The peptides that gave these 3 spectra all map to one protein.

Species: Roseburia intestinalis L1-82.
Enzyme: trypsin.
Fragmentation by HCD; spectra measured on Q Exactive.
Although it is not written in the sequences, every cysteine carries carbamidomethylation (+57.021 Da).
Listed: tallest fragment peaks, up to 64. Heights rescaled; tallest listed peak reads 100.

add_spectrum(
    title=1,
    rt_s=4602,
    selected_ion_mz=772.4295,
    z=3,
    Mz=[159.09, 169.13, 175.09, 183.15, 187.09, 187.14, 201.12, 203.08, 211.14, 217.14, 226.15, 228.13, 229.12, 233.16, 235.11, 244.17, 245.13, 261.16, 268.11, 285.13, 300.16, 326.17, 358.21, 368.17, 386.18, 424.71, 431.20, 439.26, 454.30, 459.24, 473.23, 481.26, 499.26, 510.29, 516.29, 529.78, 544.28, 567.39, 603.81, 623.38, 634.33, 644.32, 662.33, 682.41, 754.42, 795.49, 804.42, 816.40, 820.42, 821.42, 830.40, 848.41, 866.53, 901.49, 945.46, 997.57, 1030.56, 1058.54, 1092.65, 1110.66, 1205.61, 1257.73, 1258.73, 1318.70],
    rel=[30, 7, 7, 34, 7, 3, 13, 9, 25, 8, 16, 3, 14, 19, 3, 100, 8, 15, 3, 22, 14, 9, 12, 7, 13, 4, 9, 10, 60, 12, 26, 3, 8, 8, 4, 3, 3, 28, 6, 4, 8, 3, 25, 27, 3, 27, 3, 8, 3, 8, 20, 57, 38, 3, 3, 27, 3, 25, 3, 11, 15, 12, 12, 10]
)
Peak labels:
244.17: y2 +PK
454.30: y4 +PL
567.39: y5 +L
682.41: y6 +D
795.49: y7 +L
866.53: y8 +A
997.57: y9 +M
1110.66: y10 +L
1257.73: y11 +F
285.13: b2 +FH
386.18: b3 +T
499.26: b4 +I
662.33: b5 +Y
848.41: b6 +W
424.71: b6^2
945.46: b7 +P
473.23: b7^2
1058.54: b8 +I
529.78: b8^2
1205.61: b9 +F
1318.70: b10 +L
226.15: y2-18
1092.65: y10-18
368.17: b3-18
481.26: b4-18
644.32: b5-18
830.40: b6-18
634.33: a5
820.42: a6
1030.56: a8
175.09: internal MA-28
183.15: internal PI-28
201.12: internal LD-28
203.08: internal MA
211.14: internal PI
217.14: internal LM-28
229.12: internal LD
233.16: internal IF-28
245.13: internal LM
261.16: internal IF
300.16: internal ALD
326.17: internal DLP
358.21: internal PIF
431.20: internal MALD
439.26: internal LDLP
159.09: imm. W
1258.73: y11 iso1
Proposed sequence: FHTIYWPIFLMALDLPLPK
Match confidence: firm, 99%

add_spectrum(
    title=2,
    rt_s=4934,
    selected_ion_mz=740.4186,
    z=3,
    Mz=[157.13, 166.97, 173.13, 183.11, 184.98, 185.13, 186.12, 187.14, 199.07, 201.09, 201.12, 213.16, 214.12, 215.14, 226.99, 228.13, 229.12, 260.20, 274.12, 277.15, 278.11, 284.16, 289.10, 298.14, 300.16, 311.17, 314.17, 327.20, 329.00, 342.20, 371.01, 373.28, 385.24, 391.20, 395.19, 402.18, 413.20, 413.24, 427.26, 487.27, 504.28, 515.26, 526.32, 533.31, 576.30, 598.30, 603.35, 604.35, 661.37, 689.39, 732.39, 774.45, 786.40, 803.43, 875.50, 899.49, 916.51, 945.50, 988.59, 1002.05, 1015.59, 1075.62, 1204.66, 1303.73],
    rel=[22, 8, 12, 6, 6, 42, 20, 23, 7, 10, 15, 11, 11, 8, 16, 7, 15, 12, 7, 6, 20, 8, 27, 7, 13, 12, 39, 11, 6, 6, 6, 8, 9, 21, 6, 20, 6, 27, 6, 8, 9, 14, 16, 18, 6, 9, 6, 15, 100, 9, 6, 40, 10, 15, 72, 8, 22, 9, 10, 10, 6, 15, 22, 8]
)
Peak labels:
260.20: y2 +LK
373.28: y3 +L
187.14: y3^2
533.31: y4 +C
604.35: y5 +A
661.37: y6 +G
774.45: y7 +I
875.50: y8 +T
988.59: y9 +I
1075.62: y10 +S
1204.66: y11 +E
1303.73: y12 +V
185.13: b2 +LA
314.17: b3 +E
413.24: b4 +V
526.32: b5 +L
689.39: b6 +Y
803.43: b7 +N
916.51: b8 +L
1015.59: b9 +V
786.40: b7-17
899.49: b8-17
157.13: a2
385.24: a4
173.13: internal SI-28
183.11: internal SI-18
201.09: internal AE
201.12: internal SI
213.16: internal VL
215.14: internal IT
228.13: internal NL
229.12: internal EV
274.12: internal CL
277.15: internal LY
278.11: internal YN
289.10: internal GAC
300.16: internal AEV
327.20: internal NLV
342.20: internal EVL
391.20: internal LYN
402.18: internal IGAC
504.28: internal LYNL
Proposed sequence: LAEVLYNLVESITIGACLLK
Match confidence: firm, 99%

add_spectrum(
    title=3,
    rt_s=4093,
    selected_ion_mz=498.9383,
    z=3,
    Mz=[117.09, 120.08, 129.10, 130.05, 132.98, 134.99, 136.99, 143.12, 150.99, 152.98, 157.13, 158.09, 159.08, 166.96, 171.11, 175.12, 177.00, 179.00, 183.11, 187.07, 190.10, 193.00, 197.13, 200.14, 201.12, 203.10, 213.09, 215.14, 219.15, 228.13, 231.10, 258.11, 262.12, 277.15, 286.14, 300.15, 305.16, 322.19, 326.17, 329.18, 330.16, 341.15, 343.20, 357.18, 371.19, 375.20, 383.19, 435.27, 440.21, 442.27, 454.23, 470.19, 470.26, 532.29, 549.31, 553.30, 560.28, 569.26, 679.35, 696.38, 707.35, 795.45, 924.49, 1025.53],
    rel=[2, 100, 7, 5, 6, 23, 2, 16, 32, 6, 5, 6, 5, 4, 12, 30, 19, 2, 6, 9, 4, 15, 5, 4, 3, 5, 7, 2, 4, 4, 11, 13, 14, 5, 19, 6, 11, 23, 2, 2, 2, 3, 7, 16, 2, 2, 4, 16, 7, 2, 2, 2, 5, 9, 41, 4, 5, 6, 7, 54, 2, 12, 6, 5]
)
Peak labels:
175.12: y1 +R
322.19: y2 +F
435.27: y3 +L
549.31: y4 +N
696.38: y5 +F
795.45: y6 +V
924.49: y7 +E
1025.53: y8 +T
171.11: b2 +VA
286.14: b3 +D
357.18: b4 +A
470.26: b5 +I
158.09: y1-17
305.16: y2-17
532.29: y4-17
679.35: y5-17
553.30: b6-18
143.12: a2
329.18: a4
442.27: a5
159.08: internal AD-28
187.07: internal AD
197.13: internal IT-18
200.14: internal NL-28
203.10: internal TE-28
213.09: internal TE-18
215.14: internal IT
228.13: internal NL
231.10: internal TE
258.11: internal ADA
262.12: internal FN
300.15: internal DAI
330.16: internal TEV
371.19: internal ADAI
375.20: internal FNL
120.08: imm. F
Proposed sequence: VADAITEVFNLFR
Match confidence: firm, 99%

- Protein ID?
  Methionine--tRNA ligase (metG, C7GAP2).

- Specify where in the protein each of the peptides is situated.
  FHTIYWPIFLMALDLPLPK (269-287), VADAITEVFNLFR (409-421), LAEVLYNLVESITIGACLLK (445-464).

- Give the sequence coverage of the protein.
  Covered: 52 of 665 residues = 8%.